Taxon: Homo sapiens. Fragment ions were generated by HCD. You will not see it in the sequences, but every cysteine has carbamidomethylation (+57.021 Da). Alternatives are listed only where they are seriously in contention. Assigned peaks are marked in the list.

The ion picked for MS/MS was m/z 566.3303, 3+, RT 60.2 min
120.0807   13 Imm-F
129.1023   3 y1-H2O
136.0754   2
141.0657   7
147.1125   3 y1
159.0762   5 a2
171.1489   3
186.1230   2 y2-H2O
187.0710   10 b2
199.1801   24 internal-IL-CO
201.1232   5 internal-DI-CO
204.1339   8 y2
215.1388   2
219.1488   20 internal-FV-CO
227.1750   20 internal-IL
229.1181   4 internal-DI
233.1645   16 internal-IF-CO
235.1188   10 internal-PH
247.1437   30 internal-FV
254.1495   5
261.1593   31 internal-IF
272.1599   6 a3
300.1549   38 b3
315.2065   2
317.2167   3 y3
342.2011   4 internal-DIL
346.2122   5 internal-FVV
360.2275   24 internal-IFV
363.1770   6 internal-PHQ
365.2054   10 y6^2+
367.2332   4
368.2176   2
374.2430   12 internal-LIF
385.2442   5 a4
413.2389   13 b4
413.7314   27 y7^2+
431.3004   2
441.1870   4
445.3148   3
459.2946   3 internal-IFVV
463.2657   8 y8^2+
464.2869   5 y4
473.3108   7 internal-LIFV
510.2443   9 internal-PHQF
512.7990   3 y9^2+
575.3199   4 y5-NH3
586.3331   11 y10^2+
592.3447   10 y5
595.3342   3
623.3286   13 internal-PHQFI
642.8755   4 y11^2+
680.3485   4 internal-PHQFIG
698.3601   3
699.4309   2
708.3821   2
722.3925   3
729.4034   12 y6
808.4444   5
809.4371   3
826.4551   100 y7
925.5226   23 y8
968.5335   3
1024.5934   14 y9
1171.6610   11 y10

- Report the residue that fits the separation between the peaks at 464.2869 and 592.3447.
  It works out to 128.0578, which fits glutamine (Q) (residue mass 128.0586).

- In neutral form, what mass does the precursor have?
  (m/z − 1.00728) × 3 = 1695.969 Da.

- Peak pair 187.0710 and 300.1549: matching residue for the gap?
  Peak-to-peak difference 113.0839; matches leucine or isoleucine (L/I), residue mass 113.0841.

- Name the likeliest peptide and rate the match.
  ADILIFVVPHQFIGK (confidence 0.99)

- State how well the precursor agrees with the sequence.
  Taking 566.3310 as the calculated m/z, the error equals -1.3 ppm.